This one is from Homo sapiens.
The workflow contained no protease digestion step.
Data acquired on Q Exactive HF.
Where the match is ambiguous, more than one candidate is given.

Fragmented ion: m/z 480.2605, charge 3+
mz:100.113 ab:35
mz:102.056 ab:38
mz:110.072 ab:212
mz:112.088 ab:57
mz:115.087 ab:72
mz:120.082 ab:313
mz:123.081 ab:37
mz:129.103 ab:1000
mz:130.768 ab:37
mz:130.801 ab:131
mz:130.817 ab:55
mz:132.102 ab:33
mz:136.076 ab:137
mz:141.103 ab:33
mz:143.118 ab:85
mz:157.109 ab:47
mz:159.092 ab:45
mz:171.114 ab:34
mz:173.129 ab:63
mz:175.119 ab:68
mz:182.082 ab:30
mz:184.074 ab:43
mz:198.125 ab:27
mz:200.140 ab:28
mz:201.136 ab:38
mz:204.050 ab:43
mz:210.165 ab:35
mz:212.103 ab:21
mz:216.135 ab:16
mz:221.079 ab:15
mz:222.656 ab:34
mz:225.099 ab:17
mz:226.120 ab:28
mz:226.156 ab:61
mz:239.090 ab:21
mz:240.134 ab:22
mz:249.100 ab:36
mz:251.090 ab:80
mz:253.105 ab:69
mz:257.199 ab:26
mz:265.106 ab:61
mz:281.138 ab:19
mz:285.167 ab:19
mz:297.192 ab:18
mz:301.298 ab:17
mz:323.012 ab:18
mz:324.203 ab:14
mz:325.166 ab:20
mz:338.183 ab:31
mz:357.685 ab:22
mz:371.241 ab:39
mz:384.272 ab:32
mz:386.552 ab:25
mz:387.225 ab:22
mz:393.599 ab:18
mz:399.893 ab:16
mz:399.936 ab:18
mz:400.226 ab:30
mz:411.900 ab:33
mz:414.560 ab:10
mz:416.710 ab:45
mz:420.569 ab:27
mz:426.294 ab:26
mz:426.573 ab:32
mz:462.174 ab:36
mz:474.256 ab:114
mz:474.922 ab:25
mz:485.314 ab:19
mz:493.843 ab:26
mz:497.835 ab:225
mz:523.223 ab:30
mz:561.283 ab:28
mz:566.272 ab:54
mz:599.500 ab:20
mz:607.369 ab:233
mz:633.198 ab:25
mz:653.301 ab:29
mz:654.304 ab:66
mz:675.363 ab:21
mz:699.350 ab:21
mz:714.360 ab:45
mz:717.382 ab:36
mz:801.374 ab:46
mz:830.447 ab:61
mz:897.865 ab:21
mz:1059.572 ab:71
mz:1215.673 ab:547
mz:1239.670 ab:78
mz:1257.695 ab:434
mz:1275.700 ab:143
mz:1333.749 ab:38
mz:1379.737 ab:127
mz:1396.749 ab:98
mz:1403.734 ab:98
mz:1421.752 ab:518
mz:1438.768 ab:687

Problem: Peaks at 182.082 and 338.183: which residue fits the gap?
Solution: Gap 156.101: arginine (R), residue mass 156.101.

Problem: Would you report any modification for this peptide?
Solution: Modifications to report: none.

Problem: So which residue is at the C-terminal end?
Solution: It is tyrosine (Y).

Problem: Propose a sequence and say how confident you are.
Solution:
* RQFERDLRRY (prob. 99%)

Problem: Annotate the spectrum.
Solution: 182.08 (y1), 338.18 (y2), 607.37 (y4), 285.17 (b2), 561.28 (b4), 717.38 (b5), 416.71 (b6^2), 1257.70 (b9), 1239.67 (b9-18), 474.26 (parent-18^3), 1438.77 (parent), 102.06 (Imm-E), 112.09 (Imm-R-17), 120.08 (Imm-F), 136.08 (Imm-Y)

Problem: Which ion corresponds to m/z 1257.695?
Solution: It is b9 at m/z 1257.695: the first 9 residues (RQFERDLRR), charge 1+.

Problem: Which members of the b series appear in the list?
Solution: b2, b4, b5, b6 and b9.

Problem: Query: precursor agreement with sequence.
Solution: The error is +0.5 ppm relative to the theoretical m/z of 480.2603.